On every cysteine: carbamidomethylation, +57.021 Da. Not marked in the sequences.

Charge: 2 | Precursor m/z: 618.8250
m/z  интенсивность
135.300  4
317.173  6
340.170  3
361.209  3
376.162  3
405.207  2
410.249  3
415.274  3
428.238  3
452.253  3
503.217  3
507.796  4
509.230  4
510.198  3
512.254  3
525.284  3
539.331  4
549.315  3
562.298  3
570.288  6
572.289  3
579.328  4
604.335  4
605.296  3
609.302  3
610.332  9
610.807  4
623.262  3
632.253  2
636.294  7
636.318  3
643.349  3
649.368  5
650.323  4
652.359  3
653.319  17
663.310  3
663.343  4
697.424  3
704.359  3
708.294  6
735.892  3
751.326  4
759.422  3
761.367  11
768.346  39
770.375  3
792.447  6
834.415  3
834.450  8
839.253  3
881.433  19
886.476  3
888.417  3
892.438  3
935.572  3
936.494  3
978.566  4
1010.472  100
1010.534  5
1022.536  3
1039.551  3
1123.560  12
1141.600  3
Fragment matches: 376.162 is y6-NH3 2+, 636.294 is y5-NH3, 653.319 is y5, 751.326 is y6-NH3, 768.346 is y6, 881.433 is y7, 1010.472 is y8, 1123.560 is y9
Likeliest peptide: IIELDEYVSR [0.99]
PTMs: none | Monoisotopic mass: 1235.6398 Da | Precursor error: -3.5 ppm | Backbone bonds with an ion: 5 of 9 | Protein match: Ectonucleotide pyrophosphatase/phosphodiesterase 5 (enpp5, A0A8C9XGA1) | Protein positions: 266-275 | Measured neutral mass: 1235.635 Da | Order not shown by the fragments: E6-R10

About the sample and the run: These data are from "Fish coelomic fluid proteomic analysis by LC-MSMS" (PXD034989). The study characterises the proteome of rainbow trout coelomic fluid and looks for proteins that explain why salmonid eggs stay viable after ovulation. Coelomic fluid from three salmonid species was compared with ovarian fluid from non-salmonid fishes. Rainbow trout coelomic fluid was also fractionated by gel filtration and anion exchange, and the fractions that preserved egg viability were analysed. Proteins were cut into peptides with trypsin. For these measurements the instrument was timsTOF Pro.